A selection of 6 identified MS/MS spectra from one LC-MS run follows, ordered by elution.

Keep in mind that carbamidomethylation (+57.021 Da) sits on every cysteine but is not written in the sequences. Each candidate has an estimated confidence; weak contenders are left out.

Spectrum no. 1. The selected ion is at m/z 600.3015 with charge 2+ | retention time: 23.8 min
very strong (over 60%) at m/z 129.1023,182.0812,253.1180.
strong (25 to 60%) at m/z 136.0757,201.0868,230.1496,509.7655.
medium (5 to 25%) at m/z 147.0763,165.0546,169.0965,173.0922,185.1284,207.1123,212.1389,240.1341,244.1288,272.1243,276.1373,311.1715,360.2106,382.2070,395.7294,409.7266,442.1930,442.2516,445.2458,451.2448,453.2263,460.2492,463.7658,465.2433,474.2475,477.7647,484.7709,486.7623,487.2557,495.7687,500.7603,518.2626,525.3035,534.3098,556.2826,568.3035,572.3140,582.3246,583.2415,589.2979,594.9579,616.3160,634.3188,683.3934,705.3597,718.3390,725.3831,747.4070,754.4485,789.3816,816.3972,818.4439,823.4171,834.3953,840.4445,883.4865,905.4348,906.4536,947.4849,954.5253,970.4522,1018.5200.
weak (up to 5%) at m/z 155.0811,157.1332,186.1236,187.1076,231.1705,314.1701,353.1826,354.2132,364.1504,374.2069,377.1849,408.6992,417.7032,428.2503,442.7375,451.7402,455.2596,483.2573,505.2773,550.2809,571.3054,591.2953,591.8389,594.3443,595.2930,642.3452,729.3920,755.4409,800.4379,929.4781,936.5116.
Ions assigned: [(182.0812, "y1+ +Y"), (253.1180, "y2+ +A"), (823.4171, "y7+"), (970.4522, "y8+ +M[Oxidation]"), (230.1496, "b2+ +TK"), (377.1849, "b3+ +M[Oxidation]"), (505.2773, "b4+ +K"), (634.3188, "b5+ +E"), (747.4070, "b6+ +I"), (374.2069, "b6++"), (818.4439, "b7+ +A"), (409.7266, "b7++"), (947.4849, "b8+ +E"), (474.2475, "b8++"), (1018.5200, "b9+ +A"), (509.7655, "b9++"), (364.1504, "y3-H2O+"), (906.4536, "y8-CH4SO+"), (212.1389, "b2-H2O+"), (616.3160, "b5-H2O+"), (729.3920, "b6-H2O+"), (754.4485, "b7-CH4SO+"), (800.4379, "b7-H2O+"), (883.4865, "b8-CH4SO+"), (929.4781, "b8-H2O+"), (465.2433, "b8-H2O++"), (954.5253, "b9-CH4SO+"), (500.7603, "b9-H2O++"), (568.3035, "precursor-CH4SO++"), (591.2953, "precursor-H2O++"), (157.1332, "internal-IA-CO"), (173.0922, "internal-AE-CO"), (185.1284, "internal-IA"), (201.0868, "internal-AE"), (272.1243, "internal-AEA"), (276.1373, "internal-KM[Oxidation]"), (314.1701, "internal-EIA"), (518.2626, "internal-M[Oxidation]KEI"), (136.0757, "Y immonium")]
Top hit: TKM[Oxidation]KEIAEAY
Match confidence: 99%
Molecular formula: C52H86N12O18S | Theoretical neutral mass: 1198.5904 Da | Error: -1.6 ppm | Matched intensity: 55% | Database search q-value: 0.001

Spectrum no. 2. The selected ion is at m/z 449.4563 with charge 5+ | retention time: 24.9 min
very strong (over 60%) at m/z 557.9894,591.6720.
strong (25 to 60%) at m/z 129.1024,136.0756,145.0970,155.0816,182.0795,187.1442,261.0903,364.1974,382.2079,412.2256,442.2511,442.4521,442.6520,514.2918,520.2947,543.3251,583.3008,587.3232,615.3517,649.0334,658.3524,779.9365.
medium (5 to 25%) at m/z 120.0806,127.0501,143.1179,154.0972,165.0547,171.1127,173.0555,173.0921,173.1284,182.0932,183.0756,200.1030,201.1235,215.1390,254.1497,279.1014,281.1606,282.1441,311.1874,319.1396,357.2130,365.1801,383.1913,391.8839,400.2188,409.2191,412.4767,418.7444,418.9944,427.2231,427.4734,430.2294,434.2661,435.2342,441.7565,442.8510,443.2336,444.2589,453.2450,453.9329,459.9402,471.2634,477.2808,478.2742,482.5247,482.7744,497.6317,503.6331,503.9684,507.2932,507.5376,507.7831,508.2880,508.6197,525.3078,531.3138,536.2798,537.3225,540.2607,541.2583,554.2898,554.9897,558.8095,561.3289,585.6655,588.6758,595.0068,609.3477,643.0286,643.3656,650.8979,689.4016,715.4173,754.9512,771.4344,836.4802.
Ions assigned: [(182.0795, "y1+ +Y"), (319.1396, "y2+ +H"), (650.8979, "y10++"), (434.2661, "y10+++"), (715.4173, "y11++ +E"), (477.2808, "y11+++"), (779.9365, "y12++ +E"), (520.2947, "y12+++"), (836.4802, "y13++ +L"), (557.9894, "y13+++"), (591.6720, "y14+++ +T"), (615.3517, "y15+++ +A"), (649.0334, "y16+++ +T"), (200.1030, "b2+ +QA"), (400.2188, "b4+ +VT"), (182.0932, "b2-H2O+"), (183.0756, "b2-NH3+"), (281.1606, "b3-H2O+"), (282.1441, "b3-NH3+"), (382.2079, "b4-H2O+"), (383.1913, "b4-NH3+"), (453.2450, "b5-H2O+"), (554.2898, "b6-H2O+"), (136.0756, "Y immonium")]
Top hit: QAVTATLEEKRKEKAKIHY
Match confidence: 99%
Molecular formula: C99H167N29O30 | Theoretical neutral mass: 2242.2434 Da | Error: +0.8 ppm | Matched intensity: 34% | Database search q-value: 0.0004

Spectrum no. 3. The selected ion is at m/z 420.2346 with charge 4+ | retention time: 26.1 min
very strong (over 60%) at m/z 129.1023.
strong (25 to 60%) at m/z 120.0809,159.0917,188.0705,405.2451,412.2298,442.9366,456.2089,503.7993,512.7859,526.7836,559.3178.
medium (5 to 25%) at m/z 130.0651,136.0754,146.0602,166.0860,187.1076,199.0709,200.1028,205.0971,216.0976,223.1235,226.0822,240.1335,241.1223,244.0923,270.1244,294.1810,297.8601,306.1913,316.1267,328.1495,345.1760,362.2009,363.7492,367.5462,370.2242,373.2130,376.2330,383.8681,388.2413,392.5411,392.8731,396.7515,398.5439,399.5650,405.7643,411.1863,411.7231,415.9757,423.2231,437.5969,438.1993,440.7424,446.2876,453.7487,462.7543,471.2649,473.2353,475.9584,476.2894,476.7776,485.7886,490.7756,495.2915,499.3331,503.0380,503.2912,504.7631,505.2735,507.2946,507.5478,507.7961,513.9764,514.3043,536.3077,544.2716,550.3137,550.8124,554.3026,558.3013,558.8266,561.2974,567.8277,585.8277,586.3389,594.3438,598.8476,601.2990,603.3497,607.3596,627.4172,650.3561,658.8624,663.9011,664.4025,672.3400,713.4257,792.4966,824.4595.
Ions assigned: [(166.0860, "y1+ +F"), (294.1810, "y2+ +K"), (423.2231, "y3+ +E"), (536.3077, "y4+ +I"), (664.4025, "y5+ +K"), (792.4966, "y6+ +K"), (396.7515, "y6++"), (446.2876, "y7++ +V"), (297.8601, "y7+++"), (503.7993, "y8++ +D"), (567.8277, "y9++ +Q"), (603.3497, "y10++ +A"), (345.1760, "b3+ +KTD"), (473.2353, "b4+ +Q"), (544.2716, "b5+ +A"), (388.2413, "y6-NH3++"), (495.2915, "y8-NH3++"), (558.8266, "y9-H2O++"), (559.3178, "y9-NH3++"), (594.3438, "y10-H2O++"), (658.8624, "y11-NH3++"), (328.1495, "b3-NH3+"), (456.2089, "b4-NH3+"), (415.9757, "precursor-NH3++++"), (120.0809, "F immonium")]
Top hit: KTDQAQDVKKIEKF
Match confidence: 99%
Molecular formula: C74H124N20O24 | Theoretical neutral mass: 1676.9097 Da | Error: -0.3 ppm | Matched intensity: 29% | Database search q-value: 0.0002 | Source protein: Signal recognition particle 9 kDa protein (SRP9, P49458) | Position in protein: 52-65 | Protein's organism: Homo sapiens

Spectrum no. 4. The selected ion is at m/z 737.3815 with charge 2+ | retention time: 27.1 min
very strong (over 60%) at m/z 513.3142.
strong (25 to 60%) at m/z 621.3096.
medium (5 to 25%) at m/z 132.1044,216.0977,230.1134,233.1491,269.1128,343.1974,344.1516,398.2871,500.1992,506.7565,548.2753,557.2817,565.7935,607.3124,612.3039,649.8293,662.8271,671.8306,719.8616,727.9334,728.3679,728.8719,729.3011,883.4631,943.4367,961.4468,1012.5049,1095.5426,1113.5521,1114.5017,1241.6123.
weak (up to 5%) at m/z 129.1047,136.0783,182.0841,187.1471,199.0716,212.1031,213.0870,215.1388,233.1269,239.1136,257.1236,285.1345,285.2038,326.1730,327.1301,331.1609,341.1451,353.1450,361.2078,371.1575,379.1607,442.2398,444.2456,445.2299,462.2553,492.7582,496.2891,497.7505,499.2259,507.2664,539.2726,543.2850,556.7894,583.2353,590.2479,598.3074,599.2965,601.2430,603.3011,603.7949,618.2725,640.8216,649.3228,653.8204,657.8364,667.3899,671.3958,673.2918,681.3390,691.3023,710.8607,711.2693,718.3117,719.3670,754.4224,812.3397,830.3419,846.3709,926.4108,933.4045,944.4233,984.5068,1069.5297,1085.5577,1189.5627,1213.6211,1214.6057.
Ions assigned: [(132.1044, "y1+ +L"), (233.1491, "y2+ +T"), (361.2078, "y3+ +Q"), (462.2553, "y4+ +T"), (961.4468, "y9+"), (1189.5627, "y11+ +LD"), (285.2038, "b2+ +RK"), (398.2871, "b3+ +L"), (513.3142, "b4+ +D"), (667.3899, "b6+ +PG"), (754.4224, "b7+ +S"), (883.4631, "b8+ +E"), (442.2398, "b8++"), (1012.5049, "b9+ +E"), (506.7565, "b9++"), (1113.5521, "b10+ +T"), (557.2817, "b10++"), (1241.6123, "b11+ +Q"), (621.3096, "b11++"), (671.8306, "b12++ +T"), (215.1388, "y2-H2O+"), (343.1974, "y3-H2O+"), (444.2456, "y4-H2O+"), (445.2299, "y4-NH3+"), (943.4367, "y9-H2O+"), (944.4233, "y9-NH3+"), (496.2891, "b4-NH3+"), (497.7505, "b9-H2O++"), (1095.5426, "b10-H2O+"), (548.2753, "b10-H2O++"), (612.3039, "b11-H2O++"), (662.8271, "b12-H2O++"), (984.5068, "a9+"), (1085.5577, "a10+"), (1213.6211, "a11+"), (728.8719, "precursor-NH3++"), (212.1031, "internal-TQ-H2O"), (213.0870, "internal-DP"), (230.1134, "internal-TQ"), (326.1730, "internal-LDP"), (331.1609, "internal-TQT"), (371.1575, "internal-PGSE"), (500.1992, "internal-PGSEE"), (601.2430, "internal-PGSEET")]
Top hit: RKLDPGSEETQTL
Match confidence: 99%
Molecular formula: C61H104N18O24 | Theoretical neutral mass: 1472.7471 Da | Error: +0.9 ppm | Matched intensity: 69% | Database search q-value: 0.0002 | Source protein: Elongation factor 1-gamma (EEF1G, P26641) | Position in protein: 400-412 | Protein's organism: Homo sapiens

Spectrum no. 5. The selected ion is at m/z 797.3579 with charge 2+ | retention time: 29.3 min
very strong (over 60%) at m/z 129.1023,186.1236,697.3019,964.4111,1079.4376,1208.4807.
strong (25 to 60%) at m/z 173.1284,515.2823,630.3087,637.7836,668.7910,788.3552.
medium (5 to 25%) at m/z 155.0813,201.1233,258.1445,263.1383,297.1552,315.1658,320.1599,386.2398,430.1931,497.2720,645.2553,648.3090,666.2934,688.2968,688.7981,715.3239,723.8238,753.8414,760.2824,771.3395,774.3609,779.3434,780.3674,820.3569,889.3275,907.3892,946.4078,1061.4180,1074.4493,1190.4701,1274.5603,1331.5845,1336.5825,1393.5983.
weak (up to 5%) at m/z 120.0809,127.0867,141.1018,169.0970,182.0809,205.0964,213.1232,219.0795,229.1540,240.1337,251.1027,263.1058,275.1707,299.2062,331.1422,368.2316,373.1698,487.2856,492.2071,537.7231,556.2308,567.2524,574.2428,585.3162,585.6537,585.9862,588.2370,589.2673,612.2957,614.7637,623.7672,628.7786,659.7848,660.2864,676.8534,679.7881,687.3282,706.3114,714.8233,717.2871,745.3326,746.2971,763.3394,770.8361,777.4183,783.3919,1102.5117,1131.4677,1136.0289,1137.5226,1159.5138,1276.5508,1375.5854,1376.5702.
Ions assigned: [(263.1383, "y2+ +PF"), (320.1599, "y3+ +G"), (492.2071, "y5+ +GD"), (648.3090, "y6+ +R"), (763.3394, "y7+ +D"), (820.3569, "y8+ +G"), (907.3892, "y9+ +S"), (964.4111, "y10+ +G"), (1079.4376, "y11+ +D"), (1208.4807, "y12+ +E"), (1336.5825, "y13+ +K"), (668.7910, "y13++"), (1393.5983, "y14+ +G"), (697.3019, "y14++"), (753.8414, "y15++ +L"), (201.1233, "b2+ +SL"), (258.1445, "b3+ +G"), (386.2398, "b4+ +K"), (515.2823, "b5+ +E"), (630.3087, "b6+ +D"), (687.3282, "b7+ +G"), (774.3609, "b8+ +S"), (946.4078, "b10+ +GD"), (1102.5117, "b11+ +R"), (1274.5603, "b13+ +GD"), (637.7836, "b13++"), (1331.5845, "b14+ +G"), (666.2934, "b14++"), (714.8233, "b15++ +P"), (745.3326, "y7-H2O+"), (1061.4180, "y11-H2O+"), (1190.4701, "y12-H2O+"), (659.7848, "y13-H2O++"), (1375.5854, "y14-H2O+"), (1376.5702, "y14-NH3+"), (688.2968, "y14-H2O++"), (240.1337, "b3-H2O+"), (368.2316, "b4-H2O+"), (497.2720, "b5-H2O+"), (612.2957, "b6-H2O+"), (628.7786, "b13-H2O++"), (706.3114, "b15-NH3++"), (173.1284, "a2+"), (487.2856, "a5+"), (788.3552, "precursor-H2O++"), (127.0867, "internal-GP-CO"), (155.0813, "internal-GP"), (186.1236, "internal-GK"), (297.1552, "internal-GKE-H2O"), (299.2062, "internal-LGK"), (315.1658, "internal-GKE"), (373.1698, "internal-KED"), (430.1931, "internal-GKED"), (120.0809, "F immonium"), (660.2864, "y13-H2O++ isotope"), (688.7981, "y14-H2O++ isotope"), (715.3239, "b15++ isotope")]
Top hit: SLGKEDGSGDRGDGPF
Match confidence: 99%
Molecular formula: C65H100N20O27 | Theoretical neutral mass: 1592.7067 Da | Error: -3.4 ppm | Matched intensity: 83% | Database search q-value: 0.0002 | Source protein: X-ray repair cross-complementing protein 5 (XRCC5, P13010) | Position in protein: 168-183 | Protein's organism: Homo sapiens

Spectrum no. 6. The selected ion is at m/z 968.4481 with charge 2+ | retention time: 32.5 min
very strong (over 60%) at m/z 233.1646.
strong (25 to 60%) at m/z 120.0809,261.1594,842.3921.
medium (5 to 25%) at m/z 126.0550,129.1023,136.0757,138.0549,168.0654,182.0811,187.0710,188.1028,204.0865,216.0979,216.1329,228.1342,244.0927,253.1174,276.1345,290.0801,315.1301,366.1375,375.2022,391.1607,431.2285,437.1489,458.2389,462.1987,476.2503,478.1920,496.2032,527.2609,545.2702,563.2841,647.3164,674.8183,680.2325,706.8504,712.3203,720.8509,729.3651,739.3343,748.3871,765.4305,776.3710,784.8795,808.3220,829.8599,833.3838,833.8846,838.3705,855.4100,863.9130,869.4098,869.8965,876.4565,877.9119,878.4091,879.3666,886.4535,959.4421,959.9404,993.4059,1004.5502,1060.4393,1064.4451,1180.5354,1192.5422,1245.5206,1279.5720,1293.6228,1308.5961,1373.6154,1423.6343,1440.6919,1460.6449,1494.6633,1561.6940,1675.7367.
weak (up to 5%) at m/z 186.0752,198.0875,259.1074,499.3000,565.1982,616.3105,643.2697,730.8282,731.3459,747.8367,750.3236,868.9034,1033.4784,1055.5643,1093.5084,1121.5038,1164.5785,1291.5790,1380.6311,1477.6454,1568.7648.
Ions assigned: [(182.0811, "y1+ +Y"), (253.1174, "y2+ +A"), (496.2032, "y4+ +QD"), (643.2697, "y5+ +F"), (1060.4393, "y8+ +KCE"), (1245.5206, "y10+ +GQ"), (1373.6154, "y11+ +K"), (1460.6449, "y12+ +S"), (730.8282, "y12++"), (1561.6940, "y13+ +T"), (1675.7367, "y14+ +N"), (838.3705, "y14++"), (261.1594, "b2+ +FI"), (375.2022, "b3+ +N"), (476.2503, "b4+ +T"), (563.2841, "b5+ +S"), (876.4565, "b8+ +KGQ"), (1004.5502, "b9+ +K"), (1164.5785, "b10+ +C"), (1293.6228, "b11+ +E"), (647.3164, "b11++"), (1440.6919, "b12+ +F"), (720.8509, "b12++"), (1568.7648, "b13+ +Q"), (784.8795, "b13++"), (842.3921, "b14++ +D"), (877.9119, "b15++ +A"), (478.1920, "y4-H2O+"), (829.8599, "y14-NH3++"), (458.2389, "b4-H2O+"), (545.2702, "b5-H2O+"), (776.3710, "b13-NH3++"), (833.3838, "b14-H2O++"), (833.8846, "b14-NH3++"), (868.9034, "b15-H2O++"), (233.1646, "a2+"), (959.4421, "precursor-H2O++"), (959.9404, "precursor-NH3++"), (187.0710, "internal-DA"), (188.1028, "internal-NT-CO"), (198.0875, "internal-NT-H2O"), (216.0979, "internal-NT"), (216.1329, "internal-SK"), (228.1342, "internal-IN"), (244.0927, "internal-QD"), (276.1345, "internal-FQ"), (290.0801, "internal-CE"), (315.1301, "internal-QDA"), (391.1607, "internal-FQD"), (437.1489, "internal-CEF"), (462.1987, "internal-FQDA"), (120.0809, "F immonium"), (136.0757, "Y immonium"), (878.4091, "b15++ isotope")]
Top hit: FINTSKGQKCEFQDAY
Match confidence: 99%
Molecular formula: C85H126N22O28S | Theoretical neutral mass: 1934.8833 Da | Error: -0.8 ppm | Matched intensity: 70% | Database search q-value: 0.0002 | Source protein: 60 kDa heat shock protein, mitochondrial (HSPD1, P10809) | Position in protein: 228-243 | Protein's organism: Homo sapiens

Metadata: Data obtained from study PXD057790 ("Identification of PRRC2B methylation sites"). The analysed material came from Homo sapiens. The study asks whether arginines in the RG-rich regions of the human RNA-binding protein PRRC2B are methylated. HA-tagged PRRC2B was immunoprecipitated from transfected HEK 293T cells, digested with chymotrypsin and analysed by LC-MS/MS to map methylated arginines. Sample conditions: strain: HEK 293T; extract: chymotrypsin digest. Digested with chymotrypsin. The measurements used Q Exactive as the mass spectrometer and HCD for fragmentation.